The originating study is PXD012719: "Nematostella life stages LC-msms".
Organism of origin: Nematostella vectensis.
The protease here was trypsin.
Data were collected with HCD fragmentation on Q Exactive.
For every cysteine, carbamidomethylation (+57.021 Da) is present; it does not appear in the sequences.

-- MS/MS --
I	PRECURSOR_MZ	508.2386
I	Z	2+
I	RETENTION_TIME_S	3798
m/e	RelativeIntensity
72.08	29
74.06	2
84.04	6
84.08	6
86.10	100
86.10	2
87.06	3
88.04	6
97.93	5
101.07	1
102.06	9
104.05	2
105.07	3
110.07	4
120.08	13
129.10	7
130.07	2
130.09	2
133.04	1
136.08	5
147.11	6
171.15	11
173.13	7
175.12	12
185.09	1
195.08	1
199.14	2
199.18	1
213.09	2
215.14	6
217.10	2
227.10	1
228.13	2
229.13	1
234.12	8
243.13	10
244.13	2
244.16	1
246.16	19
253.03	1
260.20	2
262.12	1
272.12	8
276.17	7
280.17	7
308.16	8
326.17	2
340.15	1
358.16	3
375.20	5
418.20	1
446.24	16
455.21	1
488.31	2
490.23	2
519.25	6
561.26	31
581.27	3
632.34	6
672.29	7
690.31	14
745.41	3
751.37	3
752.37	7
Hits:
  (-17.03)-QTLEDAEAR (very strong)
Modifications: cyclisation to pyroglutamate on the N-terminus | Formula: C41H66N12O18 | Matched intensity: 61% | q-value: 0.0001 | From protein: Tropomyosin (NEMVEDRAFT_v1g237239, Q6S5G5) | Organism: Nematostella vectensis | Stretches of unproven order: Q1-T2
Interpreted peaks: {"L/I immonium": 86.10, "y5+": 561.26, "y2+": 246.16, "y4+": 446.24, "y6+": 690.31, "y1+": 175.12, "internal LE": 243.13, "E immonium": 102.06, "internal AEA": 272.12, "b3-H2O+": 308.16, "y6-H2O+": 672.29, "D immonium": 88.04, "internal TL": 215.14, "a1+": 84.04, "y3+": 375.20, "internal LED": 358.16, "T immonium": 74.06, "b3+": 326.17, "b2+": 213.09, "Q immonium": 101.07, "b2-H2O+": 195.08, "internal LED-H2O": 340.15, "a2+": 185.09, "b4+": 455.21, "y2-NH3+": 229.13}